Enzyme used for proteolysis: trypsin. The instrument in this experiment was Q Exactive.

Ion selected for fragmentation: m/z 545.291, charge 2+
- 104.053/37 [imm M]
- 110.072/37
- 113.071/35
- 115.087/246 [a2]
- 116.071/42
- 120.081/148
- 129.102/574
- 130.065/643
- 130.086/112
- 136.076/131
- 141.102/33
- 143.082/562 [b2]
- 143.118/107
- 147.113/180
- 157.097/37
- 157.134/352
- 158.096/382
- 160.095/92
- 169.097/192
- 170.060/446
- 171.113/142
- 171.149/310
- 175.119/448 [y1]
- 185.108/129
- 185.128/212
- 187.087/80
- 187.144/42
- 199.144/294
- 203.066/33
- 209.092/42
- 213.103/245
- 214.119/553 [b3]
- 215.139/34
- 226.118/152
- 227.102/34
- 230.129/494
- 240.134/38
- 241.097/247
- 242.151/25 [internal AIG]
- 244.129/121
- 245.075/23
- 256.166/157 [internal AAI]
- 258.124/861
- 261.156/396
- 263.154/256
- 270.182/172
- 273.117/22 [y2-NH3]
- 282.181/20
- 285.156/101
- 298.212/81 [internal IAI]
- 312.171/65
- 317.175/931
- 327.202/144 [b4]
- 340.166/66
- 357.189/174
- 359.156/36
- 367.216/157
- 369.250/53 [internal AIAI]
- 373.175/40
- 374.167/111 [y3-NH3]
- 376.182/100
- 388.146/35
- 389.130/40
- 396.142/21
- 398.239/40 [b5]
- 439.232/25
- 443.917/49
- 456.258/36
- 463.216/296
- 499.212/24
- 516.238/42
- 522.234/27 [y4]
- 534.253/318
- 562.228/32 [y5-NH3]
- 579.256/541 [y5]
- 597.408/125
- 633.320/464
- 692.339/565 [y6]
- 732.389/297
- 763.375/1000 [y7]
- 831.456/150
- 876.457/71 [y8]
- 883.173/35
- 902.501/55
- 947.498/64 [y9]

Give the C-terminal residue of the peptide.
Arginine, symbol R.

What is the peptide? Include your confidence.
{"AAAIAIGMTDR": "99%"}
Further peaks fit a co-eluting peptide: WAVVVASDNK/2 at m/z 544.79, with 147.113 (y1), 258.124 (b2), 261.156 (y2), 357.189 (b3), 376.182 (y3), 456.258 (b4), 463.216 (y4), 534.253 (y5), 633.320 (y6), 732.389 (y7), 831.456 (y8)